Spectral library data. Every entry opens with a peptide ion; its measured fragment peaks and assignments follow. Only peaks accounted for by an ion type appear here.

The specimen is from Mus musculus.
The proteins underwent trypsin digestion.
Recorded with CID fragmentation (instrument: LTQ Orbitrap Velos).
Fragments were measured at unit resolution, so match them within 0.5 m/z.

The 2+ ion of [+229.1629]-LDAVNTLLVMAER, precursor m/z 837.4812
(343.27,17) (b1+)
(458.25,78) (b2+)
(529.28,23) (b3+)
(605.22,14) (y5+)
(628.43,24) (b4+)
(718.41,10) (y6+)
(742.39,17) (b5+)
(828.61,50) (prec-H2O++)
(843.42,14) (b6+)
(932.56,18) (y8+)
(933.70,11) (y8+ isotope)
(956.48,27) (b7+)
(1046.48,45) (y9+)
(1069.55,34) (b8+)
(1145.63,30) (y10+)
(1168.60,34) (b9+)
(1216.56,100) (y11+)
(1217.58,25) (y11+ isotope)
(1299.69,15) (b10+)
(1331.60,55) (y12+)
(1332.57,10) (y12+ isotope)
(1499.72,28) (b12+)
Estimated confidence: almost certain

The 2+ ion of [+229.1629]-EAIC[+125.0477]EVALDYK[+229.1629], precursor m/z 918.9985
(359.29,12) (b1+ or y1-NH3+)
(376.26,9) (y1+)
(430.22,15) (b2+)
(539.37,95) (y2+)
(540.38,7) (y2+ isotope)
(543.46,18) (b3+)
(654.37,17) (y3+)
(655.42,5) (y3+ isotope)
(767.40,11) (y4+)
(771.34,8) (b4+)
(838.53,24) (y5+)
(839.50,11) (y5+ isotope)
(872.32,6) (a5+)
(900.45,22) (b5+)
(901.38,5) (b5+ isotope)
(909.91,9) (prec-H2O++)
(937.61,11) (y6+)
(971.46,5) (a6+)
(999.44,29) (b6+)
(1000.50,8) (b6+ isotope)
(1066.54,7) (y7+)
(1070.50,29) (b7+)
(1071.47,5) (b7+ isotope)
(1183.50,10) (b8+)
(1184.46,7) (b8+ isotope)
(1294.62,23) (y8+)
(1295.54,5) (y8+ isotope)
(1298.54,100) (b9+)
(1299.62,16) (b9+ isotope)
(1407.71,11) (y9+)
(1478.70,12) (y10+)
Estimated confidence: almost certain

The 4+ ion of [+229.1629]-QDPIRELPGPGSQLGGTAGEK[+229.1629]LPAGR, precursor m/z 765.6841
(435.92,11) (y6++)
(473.23,100) (b2+)
(474.20,35) (b2+ isotope)
(541.55,14) (b7++)
(888.23,18) (b15++)
(962.75,25) (b25+++)
(968.63,77) (b6+)
(969.54,55) (b6+ isotope)
(990.28,31) (y19++)
Estimated confidence: almost certain

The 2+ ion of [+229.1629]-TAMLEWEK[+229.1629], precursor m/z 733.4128
(331.25,19) (b1+)
(376.20,60) (y1+)
(402.26,29) (b2+)
(505.37,34) (y2+ or a3+)
(646.45,62) (b4+)
(691.38,87) (y3+)
(692.39,28) (y3+ isotope)
(724.42,92) (prec-H2O++)
(775.45,100) (b5+)
(820.36,83) (y4+)
(933.47,49) (y5+)
(934.57,14) (y5+ isotope)
(961.42,29) (b6+)
(1064.45,39) (y6+)
(1090.46,76) (b7+)
(1091.56,13) (b7+ isotope)
(1135.51,47) (y7+)
Estimated confidence: almost certain